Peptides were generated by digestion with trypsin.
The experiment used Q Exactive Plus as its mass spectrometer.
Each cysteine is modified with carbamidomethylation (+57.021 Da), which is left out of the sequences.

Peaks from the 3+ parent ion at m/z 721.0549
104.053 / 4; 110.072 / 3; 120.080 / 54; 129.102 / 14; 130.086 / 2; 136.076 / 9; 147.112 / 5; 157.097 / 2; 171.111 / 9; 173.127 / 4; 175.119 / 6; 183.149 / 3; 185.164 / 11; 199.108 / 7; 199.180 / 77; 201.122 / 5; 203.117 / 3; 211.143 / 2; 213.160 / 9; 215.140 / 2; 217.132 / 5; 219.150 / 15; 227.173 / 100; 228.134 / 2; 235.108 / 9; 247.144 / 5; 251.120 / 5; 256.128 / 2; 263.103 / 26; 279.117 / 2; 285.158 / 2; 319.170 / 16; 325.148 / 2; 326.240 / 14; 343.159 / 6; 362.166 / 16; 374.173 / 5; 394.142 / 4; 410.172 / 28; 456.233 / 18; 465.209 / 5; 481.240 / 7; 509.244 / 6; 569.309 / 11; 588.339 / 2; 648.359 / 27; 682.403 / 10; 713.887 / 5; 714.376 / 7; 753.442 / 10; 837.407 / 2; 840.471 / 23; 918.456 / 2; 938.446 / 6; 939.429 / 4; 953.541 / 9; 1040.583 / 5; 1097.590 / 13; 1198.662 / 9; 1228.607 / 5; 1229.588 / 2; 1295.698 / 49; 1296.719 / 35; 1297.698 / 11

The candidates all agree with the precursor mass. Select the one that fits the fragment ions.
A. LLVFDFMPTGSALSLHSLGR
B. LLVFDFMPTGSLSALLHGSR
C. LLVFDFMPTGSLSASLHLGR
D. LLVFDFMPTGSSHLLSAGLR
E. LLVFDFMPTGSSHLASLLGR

The answer is B. Matches among the b and y ions: 15 for A, 19 for B, 15 for C, 12 for D and 12 for E.

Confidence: firm
Peak identities:
immonium M	104.053
immonium H	110.072
immonium F	120.080
int. PT-CO	171.111
int. SL-CO	173.127
y1	175.119
int. LV-CO	185.164
int. PT	199.108
a2	199.180
int. SL	201.122
int. LV	213.160
int. VF-CO	219.150
b2	227.173
int. FD-CO	235.108
int. VF	247.144
int. FM-CO	251.120
int. PTG	256.128
int. FD	263.103
int. FM	279.117
y5²⁺	285.158
y3	319.170
b3	326.240
int. PTGS	343.159
int. DFM	394.142
int. FDF	410.172
y4	456.233
y5	569.309
b5	588.339
y13²⁺	648.359
y6	682.403
y14²⁺	713.887
y7	753.442
y8	840.471
y17²⁺	918.456
y9	953.541
y10	1040.583
y11	1097.590
y12	1198.662
y13	1295.698